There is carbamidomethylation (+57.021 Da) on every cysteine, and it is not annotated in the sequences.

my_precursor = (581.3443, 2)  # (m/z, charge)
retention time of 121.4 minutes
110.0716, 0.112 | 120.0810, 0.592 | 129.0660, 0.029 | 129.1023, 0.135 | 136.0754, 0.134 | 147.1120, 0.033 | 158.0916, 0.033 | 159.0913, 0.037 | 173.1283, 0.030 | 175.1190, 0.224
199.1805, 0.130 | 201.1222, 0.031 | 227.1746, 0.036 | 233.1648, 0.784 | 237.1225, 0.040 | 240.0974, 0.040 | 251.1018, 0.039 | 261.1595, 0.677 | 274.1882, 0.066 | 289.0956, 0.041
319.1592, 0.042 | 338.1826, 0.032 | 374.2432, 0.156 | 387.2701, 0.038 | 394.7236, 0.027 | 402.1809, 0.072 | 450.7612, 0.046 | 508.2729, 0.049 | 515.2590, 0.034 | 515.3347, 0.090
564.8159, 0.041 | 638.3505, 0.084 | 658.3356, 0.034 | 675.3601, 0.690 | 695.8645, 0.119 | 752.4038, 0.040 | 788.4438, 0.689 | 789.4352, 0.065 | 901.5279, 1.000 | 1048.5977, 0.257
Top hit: IFLICQIVR, probability 0.99
Modified residues: only the fixed ones; Formula: C54H92N14O12S; Precursor error: +0.1 ppm; Explained intensity: 83%; Protein's organism: Mus musculus
Annotation:
110.0716, 0.112 ? | 120.0810, 0.592 F immonium | 129.0660, 0.029 ? | 129.1023, 0.135 ? | 136.0754, 0.134 ? | 147.1120, 0.033 ? | 158.0916, 0.033 y1-NH3+ | 159.0913, 0.037 ? | 173.1283, 0.030 ? | 175.1190, 0.224 y1+
199.1805, 0.130 int LI-CO | 201.1222, 0.031 ? | 227.1746, 0.036 int LI | 233.1648, 0.784 a2+ | 237.1225, 0.040 ? | 240.0974, 0.040 ? | 251.1018, 0.039 ? | 261.1595, 0.677 b2+ | 274.1882, 0.066 y2+ | 289.0956, 0.041 int CQ
319.1592, 0.042 ? | 338.1826, 0.032 y5++ | 374.2432, 0.156 b3+ | 387.2701, 0.038 y3+ | 394.7236, 0.027 y6++ | 402.1809, 0.072 int ICQ | 450.7612, 0.046 ? | 508.2729, 0.049 ? | 515.2590, 0.034 ? | 515.3347, 0.090 y4+
564.8159, 0.041 ? | 638.3505, 0.084 ? | 658.3356, 0.034 y5-NH3+ | 675.3601, 0.690 y5+ | 695.8645, 0.119 ? | 752.4038, 0.040 ? | 788.4438, 0.689 y6+ | 789.4352, 0.065 ? | 901.5279, 1.000 y7+ | 1048.5977, 0.257 y8+

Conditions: Sampled organism(s): Mus musculus. Sample conditions: genotype: wild type; material: spleen; extract: integral membrane fraction (carbonate-extracted); time: adult. The protease here was trypsin.